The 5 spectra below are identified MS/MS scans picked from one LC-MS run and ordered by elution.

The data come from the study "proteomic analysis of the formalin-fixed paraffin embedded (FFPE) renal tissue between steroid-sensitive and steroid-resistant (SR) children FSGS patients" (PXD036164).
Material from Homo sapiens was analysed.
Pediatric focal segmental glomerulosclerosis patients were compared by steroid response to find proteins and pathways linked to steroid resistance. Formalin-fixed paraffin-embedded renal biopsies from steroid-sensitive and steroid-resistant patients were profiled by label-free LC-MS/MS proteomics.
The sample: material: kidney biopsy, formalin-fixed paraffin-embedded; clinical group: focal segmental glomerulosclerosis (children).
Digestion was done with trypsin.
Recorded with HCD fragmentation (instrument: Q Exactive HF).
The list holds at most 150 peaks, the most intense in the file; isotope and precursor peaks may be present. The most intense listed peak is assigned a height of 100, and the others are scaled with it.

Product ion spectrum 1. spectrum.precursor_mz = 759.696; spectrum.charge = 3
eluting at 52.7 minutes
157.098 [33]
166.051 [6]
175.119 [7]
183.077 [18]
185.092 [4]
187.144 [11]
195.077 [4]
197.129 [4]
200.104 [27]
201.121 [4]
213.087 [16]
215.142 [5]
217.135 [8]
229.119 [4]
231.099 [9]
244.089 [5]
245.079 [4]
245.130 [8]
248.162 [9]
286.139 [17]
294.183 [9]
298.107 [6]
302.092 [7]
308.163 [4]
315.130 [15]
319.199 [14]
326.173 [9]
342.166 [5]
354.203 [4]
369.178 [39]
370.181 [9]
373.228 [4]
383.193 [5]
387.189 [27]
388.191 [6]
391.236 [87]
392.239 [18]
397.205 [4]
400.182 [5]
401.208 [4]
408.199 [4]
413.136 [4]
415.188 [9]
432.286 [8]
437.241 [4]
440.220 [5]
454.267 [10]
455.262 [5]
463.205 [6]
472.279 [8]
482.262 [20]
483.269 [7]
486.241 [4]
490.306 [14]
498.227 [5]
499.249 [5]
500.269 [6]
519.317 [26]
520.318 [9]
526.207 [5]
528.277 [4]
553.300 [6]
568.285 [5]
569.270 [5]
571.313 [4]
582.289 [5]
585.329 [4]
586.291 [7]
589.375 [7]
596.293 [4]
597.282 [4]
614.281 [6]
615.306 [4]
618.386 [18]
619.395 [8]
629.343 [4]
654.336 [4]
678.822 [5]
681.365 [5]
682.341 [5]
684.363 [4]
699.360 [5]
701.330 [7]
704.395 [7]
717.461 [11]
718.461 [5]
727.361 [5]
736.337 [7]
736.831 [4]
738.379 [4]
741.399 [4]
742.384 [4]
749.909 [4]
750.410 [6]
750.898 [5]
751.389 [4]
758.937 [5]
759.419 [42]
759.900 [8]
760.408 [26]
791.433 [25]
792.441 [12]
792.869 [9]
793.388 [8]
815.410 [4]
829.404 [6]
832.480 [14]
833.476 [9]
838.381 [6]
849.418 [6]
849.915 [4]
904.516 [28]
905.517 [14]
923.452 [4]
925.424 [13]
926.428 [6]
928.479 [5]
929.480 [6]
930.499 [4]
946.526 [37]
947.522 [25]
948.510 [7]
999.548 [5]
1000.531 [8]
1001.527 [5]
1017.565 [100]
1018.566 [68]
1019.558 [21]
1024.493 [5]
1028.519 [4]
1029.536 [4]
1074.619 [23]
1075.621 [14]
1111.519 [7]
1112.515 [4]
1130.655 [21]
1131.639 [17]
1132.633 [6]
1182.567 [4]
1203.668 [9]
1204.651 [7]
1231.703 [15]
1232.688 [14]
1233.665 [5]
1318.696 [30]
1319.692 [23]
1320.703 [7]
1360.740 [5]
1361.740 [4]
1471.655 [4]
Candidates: {"GDLM[Oxidation]FLLDSSASVSHYEFSR": 0.90}
Cleavages seen: 12 of 19 | From protein: von Willebrand factor A domain-containing protein 1 (VWA1, Q6PCB0)
What each peak is: 175.119 = y1+, 245.130 = y2-NH3+, 286.139 = b3+, 342.166 = y5-H2O++, 369.178 = b4-CH4SO+, 370.181 = b4-CH4SO+ isotope, 463.205 = y7++, 678.822 = y12++, 701.330 = y5+, 736.337 = y13++, 792.869 = y14++, 838.381 = y6+, 849.418 = y15++, 849.915 = y15++ isotope, 925.424 = y7+, 926.428 = y7+ isotope, 1024.493 = y8+, 1111.519 = y9+, 1112.515 = y9+ isotope, 1182.567 = y10+, 1471.655 = y13+
Likely co-fragmented peptide: GVETIANDVVSLATK, charge 2, m/z 758.92; its peaks: 157.098 = b2+, 248.162 = y2+, 319.199 = y3+, 387.189 = b4+, 432.286 = y4+, 519.317 = y5+, 571.313 = b6+, 618.386 = y6+, 832.480 = y8+, 946.526 = y9+, 1017.565 = y10+, 1130.655 = y11+, 1231.703 = y12+, 1360.740 = y13+

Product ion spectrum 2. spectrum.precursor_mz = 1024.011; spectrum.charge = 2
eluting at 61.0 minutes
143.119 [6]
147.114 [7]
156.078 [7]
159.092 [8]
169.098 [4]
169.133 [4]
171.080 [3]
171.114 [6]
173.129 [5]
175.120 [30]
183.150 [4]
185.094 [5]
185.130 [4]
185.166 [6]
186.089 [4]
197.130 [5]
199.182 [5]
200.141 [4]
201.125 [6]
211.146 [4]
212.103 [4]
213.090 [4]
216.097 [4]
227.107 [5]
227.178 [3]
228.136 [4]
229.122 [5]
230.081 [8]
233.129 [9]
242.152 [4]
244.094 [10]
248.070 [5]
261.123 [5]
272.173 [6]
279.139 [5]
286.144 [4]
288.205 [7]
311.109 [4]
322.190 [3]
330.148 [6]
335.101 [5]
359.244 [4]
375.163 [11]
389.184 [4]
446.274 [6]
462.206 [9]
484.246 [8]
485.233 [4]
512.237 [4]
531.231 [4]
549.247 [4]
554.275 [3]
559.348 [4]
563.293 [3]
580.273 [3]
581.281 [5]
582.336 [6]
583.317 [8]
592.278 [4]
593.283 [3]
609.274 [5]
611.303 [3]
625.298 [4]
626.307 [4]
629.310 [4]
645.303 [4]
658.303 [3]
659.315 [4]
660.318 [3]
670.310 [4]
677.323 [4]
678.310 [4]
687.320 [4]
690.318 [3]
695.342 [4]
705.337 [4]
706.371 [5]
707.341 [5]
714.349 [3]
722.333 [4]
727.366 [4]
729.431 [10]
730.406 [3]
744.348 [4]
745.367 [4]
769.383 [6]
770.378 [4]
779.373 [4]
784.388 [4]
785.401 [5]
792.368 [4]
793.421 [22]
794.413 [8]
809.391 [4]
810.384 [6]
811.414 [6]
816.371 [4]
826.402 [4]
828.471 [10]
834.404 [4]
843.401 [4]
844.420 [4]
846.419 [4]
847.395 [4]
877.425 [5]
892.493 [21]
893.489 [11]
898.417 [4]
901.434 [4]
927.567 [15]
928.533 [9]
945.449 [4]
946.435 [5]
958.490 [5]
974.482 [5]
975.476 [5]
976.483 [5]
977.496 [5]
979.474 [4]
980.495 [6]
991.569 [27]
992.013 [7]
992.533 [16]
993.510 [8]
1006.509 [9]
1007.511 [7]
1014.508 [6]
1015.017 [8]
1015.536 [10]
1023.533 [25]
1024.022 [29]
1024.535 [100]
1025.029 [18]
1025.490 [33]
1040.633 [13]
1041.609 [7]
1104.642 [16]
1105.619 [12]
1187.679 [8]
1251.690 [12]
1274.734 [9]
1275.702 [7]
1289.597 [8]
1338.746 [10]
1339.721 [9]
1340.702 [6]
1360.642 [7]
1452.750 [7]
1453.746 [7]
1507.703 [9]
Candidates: {"SC[Carbamidomethyl]SPYNSFIVVSM[Oxidation]LSAIR": 0.99}
Cleavages seen: 14 of 17 | From protein: Low-density lipoprotein receptor-related protein 2 (LRP2, P98164)
What each peak is: 175.120 = y1+, 248.070 = b2+, 288.205 = y2+, 335.101 = b3+, 359.244 = y3+, 446.274 = y4+, 559.348 = y5+, 729.431 = y7-CH4SO+, 793.421 = y7+, 892.493 = y8+, 893.489 = y8+ isotope, 927.567 = y9-CH4SO+, 980.495 = y17++, 991.569 = y9+, 1104.642 = y10+, 1251.690 = y11+, 1338.746 = y12+

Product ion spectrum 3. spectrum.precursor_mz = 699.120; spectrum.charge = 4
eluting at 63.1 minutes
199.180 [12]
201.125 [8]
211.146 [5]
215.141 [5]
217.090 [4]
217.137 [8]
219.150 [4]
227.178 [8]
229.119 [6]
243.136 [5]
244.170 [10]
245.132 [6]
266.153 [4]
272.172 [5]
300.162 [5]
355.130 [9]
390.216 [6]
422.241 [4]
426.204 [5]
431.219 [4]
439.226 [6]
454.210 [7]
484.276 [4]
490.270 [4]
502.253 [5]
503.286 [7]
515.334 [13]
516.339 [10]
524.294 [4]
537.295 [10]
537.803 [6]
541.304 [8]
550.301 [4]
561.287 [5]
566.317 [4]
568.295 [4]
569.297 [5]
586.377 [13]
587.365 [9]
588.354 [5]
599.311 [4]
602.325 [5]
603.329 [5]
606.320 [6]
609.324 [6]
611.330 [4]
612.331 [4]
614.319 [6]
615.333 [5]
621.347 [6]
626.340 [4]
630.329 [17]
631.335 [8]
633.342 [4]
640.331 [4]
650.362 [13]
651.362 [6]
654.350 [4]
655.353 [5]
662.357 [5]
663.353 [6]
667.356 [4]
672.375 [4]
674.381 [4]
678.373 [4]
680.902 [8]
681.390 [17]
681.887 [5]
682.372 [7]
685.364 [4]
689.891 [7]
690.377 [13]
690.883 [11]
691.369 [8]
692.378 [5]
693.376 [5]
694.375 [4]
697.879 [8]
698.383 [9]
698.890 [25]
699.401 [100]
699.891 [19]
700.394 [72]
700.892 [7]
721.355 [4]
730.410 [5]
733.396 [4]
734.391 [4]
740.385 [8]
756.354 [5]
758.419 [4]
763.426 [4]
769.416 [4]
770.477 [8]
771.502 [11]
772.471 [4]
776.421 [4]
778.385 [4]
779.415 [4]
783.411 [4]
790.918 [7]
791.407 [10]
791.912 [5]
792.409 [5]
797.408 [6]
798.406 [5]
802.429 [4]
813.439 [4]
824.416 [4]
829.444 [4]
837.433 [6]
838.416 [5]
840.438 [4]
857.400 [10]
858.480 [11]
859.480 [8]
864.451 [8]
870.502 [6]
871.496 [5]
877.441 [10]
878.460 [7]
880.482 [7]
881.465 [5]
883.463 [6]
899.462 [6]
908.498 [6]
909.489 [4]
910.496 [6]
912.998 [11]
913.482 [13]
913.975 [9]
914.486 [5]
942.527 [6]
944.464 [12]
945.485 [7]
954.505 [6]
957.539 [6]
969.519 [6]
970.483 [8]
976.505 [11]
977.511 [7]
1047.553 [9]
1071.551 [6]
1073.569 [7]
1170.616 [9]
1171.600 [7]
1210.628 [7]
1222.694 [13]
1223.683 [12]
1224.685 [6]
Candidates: {"LM[Oxidation]LAAGGPLEPFWALYAVHNQSHVR": 0.90}
Cleavages seen: 11 of 24 | From protein: Sulfite oxidase, mitochondrial (SUOX, P51687)
What each peak is: 439.226 = y7++, 609.324 = y5-NH3+, 612.331 = b7-H2O+, 626.340 = y5+, 630.329 = b7+, 631.335 = b7+ isotope, 662.357 = y11++, 740.385 = y6+, 790.918 = y13++, 864.451 = y14++, 877.441 = y7+, 969.519 = b10+, 976.505 = y8+, 977.511 = y8+ isotope, 1047.553 = y9+, 1073.569 = y18-H2O++, 1210.628 = y10+

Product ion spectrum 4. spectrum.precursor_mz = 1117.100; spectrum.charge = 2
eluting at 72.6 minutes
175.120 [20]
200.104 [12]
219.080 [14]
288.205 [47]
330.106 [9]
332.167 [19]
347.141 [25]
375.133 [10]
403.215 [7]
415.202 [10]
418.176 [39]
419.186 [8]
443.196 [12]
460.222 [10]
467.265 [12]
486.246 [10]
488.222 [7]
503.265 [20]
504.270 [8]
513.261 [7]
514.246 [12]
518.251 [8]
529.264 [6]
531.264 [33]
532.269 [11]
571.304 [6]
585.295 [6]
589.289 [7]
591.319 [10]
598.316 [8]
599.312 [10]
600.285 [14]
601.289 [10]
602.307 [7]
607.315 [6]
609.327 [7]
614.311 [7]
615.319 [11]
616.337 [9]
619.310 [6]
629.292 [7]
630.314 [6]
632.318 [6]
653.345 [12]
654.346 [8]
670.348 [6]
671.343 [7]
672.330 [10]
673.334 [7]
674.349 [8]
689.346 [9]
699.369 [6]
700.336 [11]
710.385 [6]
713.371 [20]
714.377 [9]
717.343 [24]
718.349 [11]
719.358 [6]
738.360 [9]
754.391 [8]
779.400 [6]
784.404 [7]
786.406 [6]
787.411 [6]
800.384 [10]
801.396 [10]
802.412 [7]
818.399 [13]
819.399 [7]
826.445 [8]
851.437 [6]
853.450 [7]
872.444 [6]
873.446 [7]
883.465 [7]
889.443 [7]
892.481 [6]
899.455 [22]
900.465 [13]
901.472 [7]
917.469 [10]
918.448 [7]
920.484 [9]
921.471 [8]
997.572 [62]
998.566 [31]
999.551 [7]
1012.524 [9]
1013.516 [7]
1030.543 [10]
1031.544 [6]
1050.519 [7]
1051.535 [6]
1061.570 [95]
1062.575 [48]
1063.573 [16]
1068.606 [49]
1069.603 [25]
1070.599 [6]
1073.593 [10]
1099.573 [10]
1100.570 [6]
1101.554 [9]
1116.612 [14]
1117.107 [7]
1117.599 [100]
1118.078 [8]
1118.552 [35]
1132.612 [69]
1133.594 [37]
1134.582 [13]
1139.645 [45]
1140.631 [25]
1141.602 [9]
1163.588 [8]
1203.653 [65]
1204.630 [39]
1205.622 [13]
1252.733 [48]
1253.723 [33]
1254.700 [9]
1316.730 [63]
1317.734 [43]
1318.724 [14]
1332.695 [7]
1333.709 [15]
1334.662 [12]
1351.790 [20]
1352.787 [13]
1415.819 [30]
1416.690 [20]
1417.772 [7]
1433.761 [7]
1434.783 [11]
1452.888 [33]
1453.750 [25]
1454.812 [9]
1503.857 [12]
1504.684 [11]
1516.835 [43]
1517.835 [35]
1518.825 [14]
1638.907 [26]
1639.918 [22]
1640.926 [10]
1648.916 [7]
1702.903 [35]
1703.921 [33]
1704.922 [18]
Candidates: {"AQM[Oxidation]ALWTVLAAPLLM[Oxidation]STDLR": 0.99}
Cleavages seen: 15 of 19 | From protein: Alpha-N-acetylgalactosaminidase (NAGA, P17050)
What each peak is: 175.120 = y1+, 200.104 = b2+, 288.205 = y2+, 332.167 = internal M[Oxidation]AL, 347.141 = b3+, 418.176 = b4+, 460.222 = internal QM[Oxidation]AL, 467.265 = b5-CH4SO+, 503.265 = a5+, 504.270 = a5+ isotope, 513.261 = b5-H2O+, 531.264 = b5+, 532.269 = b5+ isotope, 591.319 = y5+, 653.345 = b6-CH4SO+, 654.346 = b6-CH4SO+ isotope, 674.349 = y6-CH4SO+, 689.346 = a6+, 717.343 = b6+, 718.349 = b6+ isotope, 719.358 = b6+ 2nd isotope, 738.360 = y6+, 754.391 = b7-CH4SO+, 800.384 = b7-H2O+, 818.399 = b7+, 819.399 = b7+ isotope, 851.437 = y7+, 899.455 = b8-H2O+, 900.465 = b8-H2O+ isotope, 901.472 = b8-H2O+ 2nd isotope, 917.469 = b8+, 997.572 = y9-CH4SO+, 1012.524 = b9-H2O+, 1030.543 = b9+, 1031.544 = b9+ isotope, 1061.570 = y9+, 1062.575 = y9+ isotope, 1063.573 = y9+ 2nd isotope, 1068.606 = y10-CH4SO+, 1069.603 = y10-CH4SO+ isotope, 1070.599 = y10-CH4SO+ 2nd isotope, 1132.612 = y10+, 1139.645 = y11-CH4SO+, 1203.653 = y11+, 1252.733 = y12-CH4SO+, 1316.730 = y12+, 1317.734 = y12+ isotope, 1415.819 = y13+, 1516.835 = y14+, 1517.835 = y14+ isotope, 1702.903 = y15+, 1703.921 = y15+ isotope, 1704.922 = y15+ 2nd isotope

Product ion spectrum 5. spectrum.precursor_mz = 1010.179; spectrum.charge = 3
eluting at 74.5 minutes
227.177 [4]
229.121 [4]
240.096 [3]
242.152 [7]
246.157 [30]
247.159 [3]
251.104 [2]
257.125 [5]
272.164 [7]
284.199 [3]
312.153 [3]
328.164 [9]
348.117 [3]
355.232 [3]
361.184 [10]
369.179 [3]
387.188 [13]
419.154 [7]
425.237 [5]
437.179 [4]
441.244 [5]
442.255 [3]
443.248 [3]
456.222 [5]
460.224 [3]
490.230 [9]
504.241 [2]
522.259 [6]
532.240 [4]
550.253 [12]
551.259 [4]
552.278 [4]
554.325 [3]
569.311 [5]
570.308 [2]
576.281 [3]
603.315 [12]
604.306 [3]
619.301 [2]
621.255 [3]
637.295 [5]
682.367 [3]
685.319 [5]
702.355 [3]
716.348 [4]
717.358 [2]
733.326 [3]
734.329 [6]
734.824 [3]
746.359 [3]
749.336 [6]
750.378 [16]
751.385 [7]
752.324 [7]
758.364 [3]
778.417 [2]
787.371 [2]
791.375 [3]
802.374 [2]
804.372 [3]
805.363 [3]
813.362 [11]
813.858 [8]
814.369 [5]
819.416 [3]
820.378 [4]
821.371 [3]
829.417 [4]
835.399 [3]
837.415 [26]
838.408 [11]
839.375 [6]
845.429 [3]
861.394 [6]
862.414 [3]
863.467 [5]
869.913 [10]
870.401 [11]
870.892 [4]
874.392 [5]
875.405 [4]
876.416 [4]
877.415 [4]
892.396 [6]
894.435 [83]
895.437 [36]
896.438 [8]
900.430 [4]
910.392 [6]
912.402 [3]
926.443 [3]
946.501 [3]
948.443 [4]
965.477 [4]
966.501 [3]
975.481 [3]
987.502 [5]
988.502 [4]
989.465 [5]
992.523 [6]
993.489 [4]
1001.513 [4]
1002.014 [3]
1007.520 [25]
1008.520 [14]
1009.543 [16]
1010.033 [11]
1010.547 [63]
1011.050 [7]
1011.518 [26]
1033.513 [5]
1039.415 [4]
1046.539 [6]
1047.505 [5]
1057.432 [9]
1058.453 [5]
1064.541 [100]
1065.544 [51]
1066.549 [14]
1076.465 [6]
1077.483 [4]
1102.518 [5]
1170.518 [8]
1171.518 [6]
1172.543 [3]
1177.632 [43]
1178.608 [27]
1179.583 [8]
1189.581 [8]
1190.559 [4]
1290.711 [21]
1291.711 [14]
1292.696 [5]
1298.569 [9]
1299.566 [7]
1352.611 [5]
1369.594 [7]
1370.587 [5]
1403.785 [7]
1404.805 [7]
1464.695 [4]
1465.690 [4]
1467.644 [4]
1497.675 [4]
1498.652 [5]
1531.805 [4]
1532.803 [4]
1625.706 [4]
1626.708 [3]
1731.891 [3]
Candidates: {"SAIDYSDSAM[Oxidation]LQAQQLLLGLGSFLEDAR": 0.99}
Cleavages seen: 23 of 27 | From protein: Probable cysteine--tRNA ligase, mitochondrial (CARS2, Q9HA77)
What each peak is: 227.177 = internal LL, 229.121 = internal ID, 242.152 = internal LQ, 246.157 = y2+, 247.159 = y2+ isotope, 251.104 = internal YS, 257.125 = internal QQ, 272.164 = b3+, 284.199 = internal LLG, 328.164 = internal QAQ, 361.184 = y3+, 369.179 = b4-H2O+, 387.188 = b4+, 441.244 = internal LQAQ, 456.222 = internal QAQQ, 460.224 = internal AM[Oxidation]LQ, 490.230 = y4+, 522.259 = a5+, 532.240 = b5-H2O+, 550.253 = b5+, 551.259 = b5+ isotope, 603.315 = y5+, 637.295 = b6+, 750.378 = y6+, 751.385 = y6+ isotope, 752.324 = b7+, 819.416 = y7-H2O+, 820.378 = y7-NH3+, 837.415 = y7+, 876.416 = y8-H2O+, 877.415 = y8-H2O+ isotope, 894.435 = y8+, 895.437 = y8+ isotope, 896.438 = y8+ 2nd isotope, 910.392 = b9+, 1007.520 = y9+, 1008.520 = y9+ isotope, 1039.415 = b10-H2O+, 1046.539 = y10-H2O+, 1047.505 = y10-NH3+, 1057.432 = b10+, 1064.541 = y10+, 1065.544 = y10+ isotope, 1066.549 = y10+ 2nd isotope, 1170.518 = b11+, 1171.518 = b11+ isotope, 1177.632 = y11+, 1290.711 = y12+, 1291.711 = y12+ isotope, 1298.569 = b12+, 1299.566 = b12+ isotope, 1369.594 = b13+, 1370.587 = b13+ isotope, 1403.785 = y13+, 1497.675 = b14+, 1625.706 = b15+, 1626.708 = b15+ isotope